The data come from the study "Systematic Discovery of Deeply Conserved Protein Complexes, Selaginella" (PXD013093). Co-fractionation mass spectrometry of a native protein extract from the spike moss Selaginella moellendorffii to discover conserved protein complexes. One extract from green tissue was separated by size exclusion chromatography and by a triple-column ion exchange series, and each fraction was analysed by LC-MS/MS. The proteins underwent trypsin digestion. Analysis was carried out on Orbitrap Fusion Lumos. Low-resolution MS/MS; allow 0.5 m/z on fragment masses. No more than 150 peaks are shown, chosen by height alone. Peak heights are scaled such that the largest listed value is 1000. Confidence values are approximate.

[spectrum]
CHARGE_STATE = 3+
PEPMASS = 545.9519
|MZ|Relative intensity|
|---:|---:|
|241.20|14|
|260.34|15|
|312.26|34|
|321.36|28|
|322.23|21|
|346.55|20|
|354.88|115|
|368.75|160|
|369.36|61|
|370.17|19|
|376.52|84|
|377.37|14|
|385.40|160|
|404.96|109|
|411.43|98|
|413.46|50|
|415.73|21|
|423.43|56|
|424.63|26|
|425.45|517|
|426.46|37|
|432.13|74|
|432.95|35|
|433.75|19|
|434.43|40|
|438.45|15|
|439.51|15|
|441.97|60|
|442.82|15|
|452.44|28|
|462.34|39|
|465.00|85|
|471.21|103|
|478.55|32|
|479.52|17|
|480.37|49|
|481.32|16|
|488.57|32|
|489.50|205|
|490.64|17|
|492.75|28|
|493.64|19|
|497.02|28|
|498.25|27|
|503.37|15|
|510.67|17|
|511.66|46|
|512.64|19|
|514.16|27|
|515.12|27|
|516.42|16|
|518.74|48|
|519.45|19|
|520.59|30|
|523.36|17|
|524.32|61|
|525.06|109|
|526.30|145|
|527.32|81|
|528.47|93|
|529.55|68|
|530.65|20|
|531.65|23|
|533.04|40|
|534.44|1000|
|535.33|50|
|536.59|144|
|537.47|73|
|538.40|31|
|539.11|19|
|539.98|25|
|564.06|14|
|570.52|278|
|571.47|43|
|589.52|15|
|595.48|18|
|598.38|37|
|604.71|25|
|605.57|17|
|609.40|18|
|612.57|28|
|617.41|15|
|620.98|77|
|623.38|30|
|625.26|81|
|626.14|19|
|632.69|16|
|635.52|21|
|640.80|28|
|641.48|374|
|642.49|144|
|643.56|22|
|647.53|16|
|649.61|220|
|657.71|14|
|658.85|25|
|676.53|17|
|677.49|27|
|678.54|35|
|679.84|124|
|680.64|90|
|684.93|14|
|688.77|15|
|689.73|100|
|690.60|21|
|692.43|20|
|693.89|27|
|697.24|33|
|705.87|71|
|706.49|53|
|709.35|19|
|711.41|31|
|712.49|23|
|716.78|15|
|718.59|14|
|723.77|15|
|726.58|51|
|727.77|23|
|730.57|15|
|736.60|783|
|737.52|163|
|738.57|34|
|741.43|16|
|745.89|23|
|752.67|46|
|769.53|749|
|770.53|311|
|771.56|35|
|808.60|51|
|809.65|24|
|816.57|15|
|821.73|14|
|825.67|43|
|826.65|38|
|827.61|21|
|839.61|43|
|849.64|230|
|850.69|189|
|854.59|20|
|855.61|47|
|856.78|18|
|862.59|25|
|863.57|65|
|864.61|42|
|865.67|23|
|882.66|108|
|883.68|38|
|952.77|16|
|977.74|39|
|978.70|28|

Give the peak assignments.
y3 +YLK = 423.43, y4 +M(+15.99) = 570.52, y6 +QA = 769.53, y6²⁺ = 385.40, y7 +I = 882.66, y10²⁺ +RPL = 625.26, y11²⁺ +E = 689.73, b4-H2O = 526.30, b7-H2O = 849.64, b7-H2O²⁺ = 425.45, b9-H2O²⁺ = 525.06, b8-H2O²⁺ or y8-H2O²⁺ = 489.50, y5 or b5 = 641.48, b12-H2O²⁺ or b6-H2O = 736.60, y4 M+1 = 571.47, y6 M+1 = 770.53, y7 M+1 = 883.68

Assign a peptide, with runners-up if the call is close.
EEERPLIQAM(+15.99)YLK (secure)

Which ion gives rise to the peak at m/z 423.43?
m/z 423.43 = y3; the last 3 residues (YLK), charge 1+.